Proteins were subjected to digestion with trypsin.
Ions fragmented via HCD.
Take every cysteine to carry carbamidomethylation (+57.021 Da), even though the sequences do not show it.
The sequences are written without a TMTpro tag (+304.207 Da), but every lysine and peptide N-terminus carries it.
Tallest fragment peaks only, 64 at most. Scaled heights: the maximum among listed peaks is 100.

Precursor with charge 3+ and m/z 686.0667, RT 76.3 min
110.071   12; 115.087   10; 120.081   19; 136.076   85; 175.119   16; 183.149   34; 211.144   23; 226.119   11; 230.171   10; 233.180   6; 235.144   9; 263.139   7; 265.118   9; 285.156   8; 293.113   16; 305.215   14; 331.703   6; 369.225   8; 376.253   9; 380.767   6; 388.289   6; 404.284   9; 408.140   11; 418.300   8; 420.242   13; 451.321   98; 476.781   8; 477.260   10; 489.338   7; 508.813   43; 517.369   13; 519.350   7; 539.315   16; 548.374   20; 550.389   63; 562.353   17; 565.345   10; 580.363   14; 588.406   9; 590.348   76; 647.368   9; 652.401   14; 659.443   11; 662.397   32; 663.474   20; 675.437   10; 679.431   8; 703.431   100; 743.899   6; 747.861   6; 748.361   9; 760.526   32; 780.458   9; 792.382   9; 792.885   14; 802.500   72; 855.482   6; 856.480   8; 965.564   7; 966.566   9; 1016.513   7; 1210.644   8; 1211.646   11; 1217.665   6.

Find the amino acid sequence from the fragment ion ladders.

Precursor at m/z 686.0667 and 3+, hence neutral mass 2055.178 Da.

The y series is read from the C-terminus and starts from water plus a proton (19.018):
y1 451.321: +432.303 = K(+304.21)
y2 550.389: +99.068 = V
y3 663.474: +113.085 = L/I
y4 760.526: +97.052 = P
Whole peptide (MH+) minus the last y ion: 1295.66 = a gap, not read here

b ions in order from the N-terminus, measured from a proton (1.007):
b1 420.242: +419.235 = D with the terminal +304.21
b2 477.260: +57.018 = G
b3 590.348: +113.088 = L/I
b4 703.431: +113.083 = L/I
b5 802.500: +99.069 = V
b6 965.564: +163.064 = Y

Joining the ladders at b 965.564 and y 760.526: 331.10 = a gap, not read here

Together the steps give DGLLVY[gap 331.10]PLVK, with each open stretch written as its mass. Read L as L or I.

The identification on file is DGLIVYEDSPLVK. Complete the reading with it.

331.10 Da is EDS, whose residues add up to 331.102.
Its calculated mass is 2055.175 Da, and the precursor gives 2055.178.

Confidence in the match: 99%
Peak labels:
- immonium Y, 136.076
- int PL-CO, 183.149
- int PL, 211.144
- int VY-CO, 235.144
- int VY, 263.139
- int YE-CO, 265.118
- int YE, 293.113
- intact tag, 305.215
- y4++, 380.767
- int YED, 408.140
- b1, 420.242
- y1, 451.321
- b2, 477.260
- y2, 550.389
- a3, 562.353
- b3, 590.348
- y3, 663.474
- a4, 675.437
- b4, 703.431
- y4, 760.526
- b5, 802.500
- b6, 965.564